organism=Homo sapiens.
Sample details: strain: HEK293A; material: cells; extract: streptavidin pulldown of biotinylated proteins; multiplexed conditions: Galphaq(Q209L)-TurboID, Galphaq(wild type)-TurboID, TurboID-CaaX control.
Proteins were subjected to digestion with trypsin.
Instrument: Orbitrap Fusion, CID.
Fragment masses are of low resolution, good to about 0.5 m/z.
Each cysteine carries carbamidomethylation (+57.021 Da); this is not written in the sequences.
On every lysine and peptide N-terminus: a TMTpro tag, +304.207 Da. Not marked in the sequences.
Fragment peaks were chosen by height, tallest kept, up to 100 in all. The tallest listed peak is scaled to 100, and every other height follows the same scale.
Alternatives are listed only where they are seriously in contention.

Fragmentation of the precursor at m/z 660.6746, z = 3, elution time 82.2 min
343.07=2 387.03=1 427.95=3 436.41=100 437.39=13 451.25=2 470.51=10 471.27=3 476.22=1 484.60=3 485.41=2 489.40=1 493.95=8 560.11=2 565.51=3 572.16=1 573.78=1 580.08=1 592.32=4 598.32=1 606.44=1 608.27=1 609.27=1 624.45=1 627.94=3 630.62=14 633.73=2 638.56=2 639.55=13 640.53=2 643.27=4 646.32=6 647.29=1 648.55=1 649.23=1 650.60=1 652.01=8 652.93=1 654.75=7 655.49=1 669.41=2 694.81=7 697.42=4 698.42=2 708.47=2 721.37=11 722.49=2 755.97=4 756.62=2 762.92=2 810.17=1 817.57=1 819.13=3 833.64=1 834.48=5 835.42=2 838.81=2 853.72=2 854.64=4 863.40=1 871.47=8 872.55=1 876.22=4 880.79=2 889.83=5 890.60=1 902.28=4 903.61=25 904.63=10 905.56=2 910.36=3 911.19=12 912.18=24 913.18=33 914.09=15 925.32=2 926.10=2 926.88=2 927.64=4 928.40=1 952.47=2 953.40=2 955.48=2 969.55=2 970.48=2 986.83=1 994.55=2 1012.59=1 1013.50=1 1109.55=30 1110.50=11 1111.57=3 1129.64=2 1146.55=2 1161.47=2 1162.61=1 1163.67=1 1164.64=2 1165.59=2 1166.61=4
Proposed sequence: GTEEICN(deam)GGMRPVVR
Probability: 99%
Mods: deamidation on N7; Elemental formula: C75[13C]7H139N23[15N]2O27S2; Theoretical neutral mass: 1978.9889 Da; Mass error: +6.6 ppm; Cleavages seen: 8 of 14; Source protein: Dual E2 ubiquitin-conjugating enzyme/E3 ubiquitin-protein ligase BIRC6 (BIRC6, Q9NR09); Residues: 1231-1245; Precursor neutral mass: 1979.002 Da
Annotation: 470.51 [y4+] | 871.47 [y8+] | 436.41 [y8++] | 493.95 [y9++] | 1146.55 [y10+] | 630.62 [y11++] | 694.81 [y12++] | 592.32 [b3+] | 721.37 [b4+] | 834.48 [b5+] | 1109.55 [b7+] | 1166.61 [b8+] | 755.97 [b11++] | 903.61 [b14++] | 722.49 [b4+ isotope] | 835.42 [b5+ isotope] | 872.55 [y8+ isotope] | 1110.50 [b7+ isotope]